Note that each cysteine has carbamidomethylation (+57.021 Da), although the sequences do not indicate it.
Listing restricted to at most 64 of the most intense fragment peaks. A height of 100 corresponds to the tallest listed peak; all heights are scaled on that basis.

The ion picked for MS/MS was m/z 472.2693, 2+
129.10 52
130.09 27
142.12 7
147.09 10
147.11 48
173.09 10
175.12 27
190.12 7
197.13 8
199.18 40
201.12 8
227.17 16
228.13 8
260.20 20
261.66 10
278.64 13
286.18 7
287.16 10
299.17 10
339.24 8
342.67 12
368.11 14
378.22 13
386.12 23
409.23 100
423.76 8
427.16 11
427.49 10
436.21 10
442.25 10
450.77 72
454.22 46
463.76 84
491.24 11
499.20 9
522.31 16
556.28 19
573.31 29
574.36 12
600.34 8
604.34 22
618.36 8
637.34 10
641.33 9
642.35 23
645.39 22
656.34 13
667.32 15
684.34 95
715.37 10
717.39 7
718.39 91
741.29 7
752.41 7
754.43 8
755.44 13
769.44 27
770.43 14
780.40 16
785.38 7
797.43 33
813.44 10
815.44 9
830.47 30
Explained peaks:
* 147.11 = y1+ +K
* 260.20 = y2+ +L
* 442.25 = b3+ +[Carbamyl]-IRE
* 556.28 = b4+ +N
* 278.64 = b4++
* 684.34 = b5+ +Q
* 342.67 = b5++
* 797.43 = b6+ +L
* 130.09 = y1-NH3+
* 769.44 = y6-H2O+
* 770.43 = y6-NH3+
* 667.32 = b5-NH3+
* 780.40 = b6-NH3+
* 129.10 = a1+
* 656.34 = a5+
* 463.76 = p-NH3++
Putative peptide: [Carbamyl]-IRENQLK
Match probability: 80%
Other possibilities: none
Measured neutral mass: 942.524 Da

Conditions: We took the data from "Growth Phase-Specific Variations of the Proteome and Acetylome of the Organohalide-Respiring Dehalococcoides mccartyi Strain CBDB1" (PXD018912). The specimen is from Dehalococcoides mccartyi CBDB1. The study examines how the proteome and the lysine acetylome of the organohalide-respiring bacterium Dehalococcoides mccartyi strain CBDB1 change across growth phases when it grows on 1,2,3-trichlorobenzene. Triplicate cultures were harvested in exponential and stationary phase. A second experiment also covered the inoculum and a control culture without electron acceptor, alongside transcript quantification of reductive dehalogenase genes. Recorded for this sample: strain: CBDB1; material: cells; medium: carbonate-buffered synthetic medium with acetate, hydrogen and 1,2,3-trichlorobenzene. Proteins were proteolysed with trypsin.